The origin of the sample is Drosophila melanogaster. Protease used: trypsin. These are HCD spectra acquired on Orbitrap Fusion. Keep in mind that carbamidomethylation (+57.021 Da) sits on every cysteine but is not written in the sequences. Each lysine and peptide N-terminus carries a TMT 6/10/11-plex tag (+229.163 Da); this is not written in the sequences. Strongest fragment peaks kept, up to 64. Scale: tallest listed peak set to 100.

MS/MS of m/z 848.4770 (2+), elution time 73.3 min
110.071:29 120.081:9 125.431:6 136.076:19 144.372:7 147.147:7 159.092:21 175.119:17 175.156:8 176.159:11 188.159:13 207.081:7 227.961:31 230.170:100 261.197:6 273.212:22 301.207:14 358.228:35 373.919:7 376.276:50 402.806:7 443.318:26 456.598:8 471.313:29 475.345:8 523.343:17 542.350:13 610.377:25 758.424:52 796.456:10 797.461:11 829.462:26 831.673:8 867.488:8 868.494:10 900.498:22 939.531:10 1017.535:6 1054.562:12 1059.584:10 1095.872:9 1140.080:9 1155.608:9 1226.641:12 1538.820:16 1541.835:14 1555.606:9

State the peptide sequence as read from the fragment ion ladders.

The neutral mass calculated from the precursor m/z 848.4770 and charge 2+ is 1694.939 Da.

y series read C-terminus first; origin at water plus a proton (19.018):
y1 376.276: +357.258 = K(+229.16)
y2 523.343: +147.067 = F
y3 610.377: +87.034 = S
y4 796.456: +186.079 = W
y5 867.488: +71.032 = A
From the final y ion to the full peptide (MH+): 828.46 = a stretch of undetermined residues

b ions read from the N-terminal end; the starting point is a proton (1.007):
b1 301.207: +300.200 = A with the terminal +229.16
b2 358.228: +57.021 = G
b3 471.313: +113.085 = L/I
b4 542.350: +71.037 = A
b6 758.424: +216.074 = tentatively D + T, or E + S, order unknown
b7 829.462: +71.038 = A
b8 900.498: +71.036 = A

The steps fix AGLA[216.074]AAWSFK, where a mass stands for residues that they leave open. L stands for leucine or isoleucine, which have the same mass.

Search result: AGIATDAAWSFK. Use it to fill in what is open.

The gap of 216.074 is TD, calculated 216.075.
Total: 1694.940 Da calculated, 1694.939 Da from the precursor.

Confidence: near certain
Ions assigned: 376.276 y1, 523.343 y2, 610.377 y3, 796.456 y4, 867.488 y5, 301.207 b1, 358.228 b2, 471.313 b3, 542.350 b4, 758.424 b6, 829.462 b7, 900.498 b8, 1155.608 b10-H2O, 273.212 a1, 443.318 a3, 120.081 imm F, 159.092 imm W, 230.170 cleaved tag